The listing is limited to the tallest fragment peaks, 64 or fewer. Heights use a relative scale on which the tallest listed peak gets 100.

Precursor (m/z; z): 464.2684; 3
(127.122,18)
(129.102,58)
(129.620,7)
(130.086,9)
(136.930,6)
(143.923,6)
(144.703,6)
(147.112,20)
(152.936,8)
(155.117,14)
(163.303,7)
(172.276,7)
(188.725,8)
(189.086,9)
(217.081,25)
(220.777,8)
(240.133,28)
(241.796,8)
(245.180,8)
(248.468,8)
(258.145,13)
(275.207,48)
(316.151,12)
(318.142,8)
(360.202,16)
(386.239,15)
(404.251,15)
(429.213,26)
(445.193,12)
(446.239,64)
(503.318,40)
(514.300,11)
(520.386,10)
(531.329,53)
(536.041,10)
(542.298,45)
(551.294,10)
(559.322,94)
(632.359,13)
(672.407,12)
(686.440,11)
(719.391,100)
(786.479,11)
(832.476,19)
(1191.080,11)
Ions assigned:
ion	m/z
a1	127.122
y1-H2O	129.102
y1-NH3	130.086
y1	147.112
b1	155.117
SE-CO internal	189.086
SE internal	217.081
EK-H2O internal	240.133
EK internal	258.145
y2	275.207
SEV internal	316.151
y6++	360.202
y3-H2O	386.239
y3	404.251
b4-NH3	429.213
SEVE internal	445.193
b4	446.239
y4	503.318
a5	531.329
b5-NH3	542.298
b5	559.322
y5	632.359
b6	672.407
y6	719.391
y7	832.476
Peptide matches: {"[+26.0157]-KYAGIISEVEKK": 0.90}
Theoretical neutral mass: 1389.7868 Da | Intensity explained: 82% | Backbone bonds with an ion: 9 of 11 | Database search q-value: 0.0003 | Protein: GldM (gldM, A5FIT0) | Residues: 160-171 | Protein's organism: Flavobacterium johnsoniae | Neutral mass: 1389.783 Da | Residues whose order the peaks leave open: Y2-G4

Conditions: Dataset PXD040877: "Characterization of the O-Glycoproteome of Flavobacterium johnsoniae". Material from Flavobacterium johnsoniae UW101 was analysed. The digest was prepared with trypsin. The experiment used Orbitrap Fusion Lumos as its mass spectrometer.